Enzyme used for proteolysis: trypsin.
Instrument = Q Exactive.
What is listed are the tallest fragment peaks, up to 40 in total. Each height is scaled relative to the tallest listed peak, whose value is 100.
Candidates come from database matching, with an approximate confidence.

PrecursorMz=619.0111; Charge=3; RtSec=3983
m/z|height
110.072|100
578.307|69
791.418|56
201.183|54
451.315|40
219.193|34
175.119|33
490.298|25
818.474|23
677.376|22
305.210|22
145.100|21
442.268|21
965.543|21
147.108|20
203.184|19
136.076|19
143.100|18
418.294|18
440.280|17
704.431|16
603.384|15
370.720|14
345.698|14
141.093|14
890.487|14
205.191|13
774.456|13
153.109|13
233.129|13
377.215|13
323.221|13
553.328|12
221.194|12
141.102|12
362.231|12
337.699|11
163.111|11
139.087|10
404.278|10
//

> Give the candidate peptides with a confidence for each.
(itraq8)-GTDVNVFNTILTTR
P(correct): 99%
Not ruled out: none close

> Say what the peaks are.
y1 (175.12) | y3 (377.22) | y4 (490.30) | y5 (603.38) | y6 (704.43) | y7 (818.47) | y8 (965.54) | b1 (362.23) | b3 (578.31) | b4 (677.38) | b5 (791.42) | b6 (890.49) | internal NTIL (442.27)